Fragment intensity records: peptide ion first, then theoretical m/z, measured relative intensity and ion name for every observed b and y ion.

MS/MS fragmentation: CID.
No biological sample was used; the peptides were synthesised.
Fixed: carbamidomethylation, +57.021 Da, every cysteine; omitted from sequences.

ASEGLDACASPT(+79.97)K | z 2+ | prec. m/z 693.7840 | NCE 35
288.119	20 <b3>
328.127	30 <y2>
345.140	20 <b4>
372.143	10 <y6²⁺>
407.662	120 <y7²⁺>
425.180	170 <y3>
458.225	90 <b5>
465.175	20 <y8²⁺>
512.212	240 <y4>
521.717	20 <y9²⁺>
550.228	20 <y10²⁺>
573.251	130 <b6>
583.249	50 <y5>
614.749	210 <y11²⁺>
644.289	999 <b7>
658.265	110 <y12²⁺>
743.279	130 <y6>
804.319	30 <b8>
814.316	210 <y7>
875.356	100 <b9>
929.343	470 <y8>
962.388	140 <b10>
1042.427	70 <y9>
1059.441	20 <b11>
1099.449	170 <y10>
1228.492	20 <y11>
1240.455	20 <b12>

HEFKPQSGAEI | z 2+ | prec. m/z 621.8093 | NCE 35
261.145	35 <y2>
267.109	395 <b2>
389.203	58 <y4>
414.177	139 <b3>
415.224	23 <y8²⁺>
427.711	58 <b7²⁺>
456.222	58 <b8²⁺>
476.235	70 <y5>
488.759	151 <y9²⁺>
491.741	256 <b9²⁺>
542.272	151 <b4>
553.280	23 <y10²⁺>
556.262	999 <b10²⁺>
604.294	895 <y6>
639.325	23 <b5>
701.346	349 <y7>
767.383	174 <b6>
829.441	174 <y8>
854.416	70 <b7>
911.437	46 <b8>
976.510	755 <y9>
982.474	93 <b9>
1105.552	221 <y10>
1111.517	12 <b10>

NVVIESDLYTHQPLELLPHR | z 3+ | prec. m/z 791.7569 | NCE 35
312.178	20 <y2>
313.187	70 <b3>
318.203	10 <y5²⁺>
409.231	110 <y3>
426.271	30 <b4>
439.266	10 <y7²⁺>
487.793	20 <y8²⁺>
522.315	50 <y4>
555.314	20 <b5>
620.352	40 <y10²⁺>
635.399	80 <y5>
636.317	30 <b11²⁺>
642.346	90 <b6>
670.875	70 <y11²⁺>
700.346	50 <b12²⁺>
748.873	70 <b13²⁺>
752.407	70 <y12²⁺>
757.373	60 <b7>
764.441	120 <y6>
805.415	20 <b14²⁺>
808.949	60 <y13²⁺>
866.462	50 <y14²⁺>
869.936	70 <b15²⁺>
870.457	70 <b8>
877.525	30 <y7>
909.979	190 <y15²⁺>
926.478	120 <b16²⁺>
974.578	410 <y8>
983.020	70 <b17²⁺>
1031.042	420 <y17²⁺>
1031.546	310 <b18²⁺>
1033.520	20 <b9>
1080.576	999 <y18²⁺>
1100.076	40 <b19²⁺>
1130.110	20 <y19²⁺>
1134.568	10 <b10>
1271.627	10 <b11>
1399.685	10 <b12>

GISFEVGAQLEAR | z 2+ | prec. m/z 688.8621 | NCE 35
246.156	70 <y2>
258.145	20 <b3>
375.199	70 <y3>
405.213	30 <b4>
422.238	20 <y8²⁺>
486.759	50 <y9²⁺>
488.283	120 <y4>
534.256	80 <b5>
560.293	70 <y10²⁺>
603.809	100 <y11²⁺>
616.341	140 <y5>
633.324	220 <b6>
660.351	30 <y12²⁺>
744.400	999 <y7>
761.383	60 <b8>
843.468	539 <y8>
889.441	50 <b9>
972.511	529 <y9>
1002.525	50 <b10>
1119.579	40 <y10>
1131.568	70 <b11>
1202.605	40 <b12>
1206.611	50 <y11>

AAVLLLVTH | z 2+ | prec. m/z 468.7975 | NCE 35
143.081	50 <b2>
156.077	140 <y1>
242.150	350 <b3>
257.124	480 <y2>
348.226	20 <y6²⁺>
355.234	659 <b4>
356.193	999 <y3>
397.760	529 <y7²⁺>
433.279	40 <y8²⁺>
581.402	629 <b6>
582.361	869 <y5>
680.471	240 <b7>
695.445	559 <y6>
781.518	80 <b8>
794.513	250 <y7>

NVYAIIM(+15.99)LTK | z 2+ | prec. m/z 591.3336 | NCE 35
214.119	160 <b2>
248.160	50 <y2>
361.245	50 <y3>
377.182	170 <b3>
448.219	120 <b4>
484.778	140 <y8²⁺>
508.280	100 <y4>
534.312	40 <y9²⁺>
561.303	130 <b5>
621.364	190 <y5>
674.387	80 <b6>
734.448	150 <y6>
805.485	260 <y7>
821.423	50 <b7>
934.507	120 <b8>
968.549	999 <y8>
1035.554	210 <b9>

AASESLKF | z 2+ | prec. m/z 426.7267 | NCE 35
143.081	210 <b2>
166.086	639 <y1>
230.114	60 <b3>
294.181	180 <y2>
344.187	190 <b7²⁺>
355.690	210 <y6²⁺>
359.156	60 <b4>
391.208	40 <y7²⁺>
407.265	80 <y3>
446.188	30 <b5>
494.297	230 <y4>
559.272	340 <b6>
623.340	120 <y5>
687.367	829 <b7>
710.372	999 <y6>
781.409	40 <y7>

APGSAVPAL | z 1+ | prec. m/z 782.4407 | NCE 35
300.192	100 <y3>
313.151	70 <b4>
384.188	80 <b5>
399.260	50 <y4>
483.256	999 <b6>
580.309	30 <b7>
614.351	50 <y7>
651.346	190 <b8>
711.404	30 <y8>

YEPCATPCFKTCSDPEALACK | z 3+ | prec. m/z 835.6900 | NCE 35
722.281	55 <b6>
788.397	166 <y7>
859.336	55 <b14²⁺>
892.394	277 <y15²⁺>
942.918	111 <y16²⁺>
978.437	111 <y17²⁺>
1106.978	999 <y19²⁺>

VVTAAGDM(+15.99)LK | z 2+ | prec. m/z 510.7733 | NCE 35
199.144	262 <b2>
300.192	98 <b3>
325.663	33 <y6²⁺>
371.229	82 <b4>
407.232	16 <y3>
411.705	279 <y8²⁺>
442.266	246 <b5>
461.239	33 <y9²⁺>
499.287	49 <b6>
522.259	65 <y4>
579.281	573 <y5>
650.318	393 <y6>
721.355	197 <y7>
822.403	999 <y8>
874.434	49 <b9>

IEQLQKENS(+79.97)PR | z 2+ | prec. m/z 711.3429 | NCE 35
243.134	90 <b2>
272.172	999 <y2>
341.631	90 <y5²⁺>
371.193	310 <b3>
439.170	130 <y3>
484.277	190 <b4>
526.250	10 <y8²⁺>
553.213	170 <y4>
575.761	20 <b9²⁺>
590.280	240 <y9²⁺>
612.335	180 <b5>
624.287	10 <b10²⁺>
654.801	200 <y10²⁺>
682.256	120 <y5>
740.430	80 <b6>
810.351	450 <y6>
869.473	190 <b7>
938.409	50 <y7>
983.516	110 <b8>
1051.493	210 <y8>
1150.514	40 <b9>
1247.567	20 <b10>

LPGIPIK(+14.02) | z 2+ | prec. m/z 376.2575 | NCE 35
161.128	20 <y1>
211.144	60 <b2>
268.166	30 <b3>
319.715	999 <y6²⁺>
371.265	50 <y3>
541.371	240 <y5>
638.424	120 <y6>

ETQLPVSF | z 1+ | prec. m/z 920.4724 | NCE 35
359.156	40 <b3>
449.239	999 <y4>
472.240	120 <b4>
562.324	120 <y5>
569.293	30 <b5>
668.361	170 <b6>
690.382	70 <y6>
755.393	509 <b7>
791.430	10 <y7>

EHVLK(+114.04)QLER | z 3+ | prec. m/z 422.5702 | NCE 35
175.119	30 <y1>
240.134	10 <b4²⁺>
267.109	20 <b2>
273.156	20 <y4²⁺>
304.162	100 <y2>
361.203	50 <b5²⁺>
366.177	30 <b3>
394.225	120 <y5²⁺>
417.246	999 <y3>
450.767	70 <y6²⁺>
479.261	30 <b4>
481.775	30 <b7²⁺>
500.301	100 <y7²⁺>
545.304	110 <y4>
546.296	50 <b8²⁺>